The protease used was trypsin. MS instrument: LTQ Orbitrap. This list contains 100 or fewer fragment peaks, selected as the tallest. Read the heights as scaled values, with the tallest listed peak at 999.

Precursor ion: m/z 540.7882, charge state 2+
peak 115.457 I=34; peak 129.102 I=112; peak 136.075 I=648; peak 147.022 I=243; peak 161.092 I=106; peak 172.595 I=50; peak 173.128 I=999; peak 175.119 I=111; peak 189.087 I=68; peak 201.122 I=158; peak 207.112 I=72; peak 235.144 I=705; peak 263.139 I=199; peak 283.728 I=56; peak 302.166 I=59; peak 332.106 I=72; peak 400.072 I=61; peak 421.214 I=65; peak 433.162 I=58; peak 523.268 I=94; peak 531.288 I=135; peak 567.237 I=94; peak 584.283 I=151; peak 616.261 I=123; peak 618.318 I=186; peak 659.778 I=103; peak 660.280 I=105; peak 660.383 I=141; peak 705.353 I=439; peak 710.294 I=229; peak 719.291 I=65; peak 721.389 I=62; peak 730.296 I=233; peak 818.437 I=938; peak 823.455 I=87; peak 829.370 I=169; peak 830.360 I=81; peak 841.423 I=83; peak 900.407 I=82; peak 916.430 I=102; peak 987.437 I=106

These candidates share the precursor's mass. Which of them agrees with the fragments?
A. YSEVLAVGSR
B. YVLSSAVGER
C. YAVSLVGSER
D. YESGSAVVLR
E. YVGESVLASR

Select B (YVLSSAVGER). Compare the matched b and y ions: 1 for A, 6 for B, 2 for C, 1 for D and 3 for E.

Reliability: confident, 99%
Peak annotations: imm Y at 136.075 | int. LS-CO at 173.128 | y1 at 175.119 | int. LS at 201.122 | a2 at 235.144 | b2 at 263.139 | y5 at 531.288 | y6 at 618.318 | y7 at 705.353 | y8 at 818.437